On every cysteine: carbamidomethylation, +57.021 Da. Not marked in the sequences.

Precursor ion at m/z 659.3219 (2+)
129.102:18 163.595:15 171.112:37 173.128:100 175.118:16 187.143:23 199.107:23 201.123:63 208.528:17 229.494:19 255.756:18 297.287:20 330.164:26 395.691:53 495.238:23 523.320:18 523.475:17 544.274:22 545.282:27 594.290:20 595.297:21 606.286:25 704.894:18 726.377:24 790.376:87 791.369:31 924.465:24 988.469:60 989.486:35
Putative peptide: SIEPTPSPNTM[+15.9949]K
Certainty: good, 90%
Mods: oxidation on M11 | Chemical formula: C55H92N14O21S | Theoretical neutral mass: 1316.6282 Da | Error: +0.8 ppm | From protein: Lyase (BATR1942_08790, A0ABM5LXT6) | Location: 5-16 | Measured neutral mass: 1316.629 Da | Order not shown by the fragments: S1-I2, P4-T5, P6-S7, P8-K12
Interpreted peaks: {"y(1)-H2O": 129.10, "internal PT-CO": 171.11, "a(2)": 173.13, "internal PT": 199.11, "b(2)": 201.12, "b(3)": 330.16, "y(7)²⁺": 395.69, "y(5)": 606.29, "y(7)-CH4SO": 726.38, "y(7)": 790.38, "y(9)": 988.47}

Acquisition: The material is from Bacillus atrophaeus ATCC 9372. Sample conditions: strain: ATCC 9372; material: spores; extract: SDS-PAGE single band, trypsin digest. The enzyme used for digestion was trypsin. These spectra were measured on Q Exactive HF.